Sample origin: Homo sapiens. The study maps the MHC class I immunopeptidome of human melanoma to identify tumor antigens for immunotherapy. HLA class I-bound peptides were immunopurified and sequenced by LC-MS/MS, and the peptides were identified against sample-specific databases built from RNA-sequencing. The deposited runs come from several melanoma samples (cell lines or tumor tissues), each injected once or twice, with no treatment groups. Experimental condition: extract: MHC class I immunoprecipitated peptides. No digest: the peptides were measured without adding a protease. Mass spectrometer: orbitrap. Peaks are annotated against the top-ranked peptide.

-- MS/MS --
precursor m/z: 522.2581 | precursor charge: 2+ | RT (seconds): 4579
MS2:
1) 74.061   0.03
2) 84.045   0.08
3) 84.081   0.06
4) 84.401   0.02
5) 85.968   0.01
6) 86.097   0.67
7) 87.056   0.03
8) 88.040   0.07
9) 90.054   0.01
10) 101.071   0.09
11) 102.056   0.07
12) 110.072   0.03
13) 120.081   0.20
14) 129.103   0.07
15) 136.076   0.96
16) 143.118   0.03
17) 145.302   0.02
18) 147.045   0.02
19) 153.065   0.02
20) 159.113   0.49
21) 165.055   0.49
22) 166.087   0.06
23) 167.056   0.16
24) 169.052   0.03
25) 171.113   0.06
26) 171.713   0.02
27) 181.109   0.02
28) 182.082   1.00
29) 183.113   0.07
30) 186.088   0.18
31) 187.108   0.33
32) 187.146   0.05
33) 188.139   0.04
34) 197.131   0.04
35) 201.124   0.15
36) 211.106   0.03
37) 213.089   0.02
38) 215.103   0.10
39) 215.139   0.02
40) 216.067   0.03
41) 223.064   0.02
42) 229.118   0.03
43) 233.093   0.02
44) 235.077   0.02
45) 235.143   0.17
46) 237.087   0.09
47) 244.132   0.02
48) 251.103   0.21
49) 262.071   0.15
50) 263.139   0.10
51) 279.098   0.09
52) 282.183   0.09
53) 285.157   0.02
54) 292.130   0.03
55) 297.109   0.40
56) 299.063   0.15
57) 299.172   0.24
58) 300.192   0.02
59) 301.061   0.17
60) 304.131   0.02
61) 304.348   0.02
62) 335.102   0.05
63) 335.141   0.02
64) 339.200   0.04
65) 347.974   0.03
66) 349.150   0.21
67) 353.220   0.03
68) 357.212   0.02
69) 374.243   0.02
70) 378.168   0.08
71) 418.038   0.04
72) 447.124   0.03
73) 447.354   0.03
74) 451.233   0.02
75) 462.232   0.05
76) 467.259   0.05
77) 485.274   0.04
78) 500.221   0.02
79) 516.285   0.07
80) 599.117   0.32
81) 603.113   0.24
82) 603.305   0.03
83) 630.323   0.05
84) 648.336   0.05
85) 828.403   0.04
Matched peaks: y1+ = 182.082 | immonium Y = 136.076 | immonium L/I = 86.097 | a2+ = 159.113 | y2+ = 297.109 | b2+ = 187.108 | internal IGQ = 299.172 | internal GQY = 349.150 | internal GQ = 186.088 | internal YV-CO = 235.143 | internal YV = 263.139 | internal VD = 215.103 | y2-H2O+ = 279.098 | immonium Q = 101.071 | b3-H2O+ = 282.183 | y3-H2O+ = 378.168 | immonium Q-NH3 = 84.045 | immonium D = 88.040 | internal IG = 171.113 | internal IGQY = 462.232 | b5-H2O+ = 467.259 | b6-H2O+ = 630.323 | b6+ = 648.336 | b5+ = 485.274 | b4-H2O+ = 339.200 | internal QY = 292.130 | internal IG-CO = 143.118 | b3+ = 300.192 | b4+ = 357.212
Suggested sequence: SVIGQYVDY
P(correct): 99%
Elemental formula: C48H70N10O16; Matched intensity: 61%; Bonds covered: 7 of 8; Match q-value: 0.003; Protein's organism: Homo sapiens